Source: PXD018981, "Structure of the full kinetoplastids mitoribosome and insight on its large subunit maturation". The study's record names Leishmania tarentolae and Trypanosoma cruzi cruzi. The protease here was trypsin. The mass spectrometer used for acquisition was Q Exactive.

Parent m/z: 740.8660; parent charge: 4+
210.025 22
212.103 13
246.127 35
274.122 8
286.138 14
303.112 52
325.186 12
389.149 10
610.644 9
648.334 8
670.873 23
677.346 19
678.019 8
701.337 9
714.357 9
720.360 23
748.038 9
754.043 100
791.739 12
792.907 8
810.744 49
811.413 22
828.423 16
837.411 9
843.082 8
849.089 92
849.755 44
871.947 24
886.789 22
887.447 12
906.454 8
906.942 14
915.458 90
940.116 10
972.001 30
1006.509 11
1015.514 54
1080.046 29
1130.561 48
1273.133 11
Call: AAC[Carbamidomethyl]IDGITESISSAEDATAERAEARPLR
Conf.: almost certain
Other contenders: none
Calculated monoisotopic mass: 2959.4305 Da | Share of listed intensity explained: 83% | Cleavages seen: 14 of 27 | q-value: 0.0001
What each peak is: 754.04 y21+++; 849.09 y24+++; 915.46 y17++; 1015.51 y19++; 303.11 b3; 810.74 y23+++; 1130.56 y21++; 246.13 internal-C[Carbamidomethyl]I-CO; 972.00 y18++; 1080.05 y20++; 871.95 y16++; 670.87 y12++; 720.36 y20+++; 886.79 y25+++; 677.35 y19+++; 828.42 y15++; 286.14 internal-IDG; 906.94 y17-NH3++; 791.74 y22+++; 1006.51 y19-H2O++; 1273.13 y24++; 389.15 internal-C[Carbamidomethyl]ID; 940.12 y26+++; 610.64 y17+++; 701.34 b7; 792.91 y14++; 906.45 y17-H2O++; 648.33 y18+++; 274.12 internal-C[Carbamidomethyl]I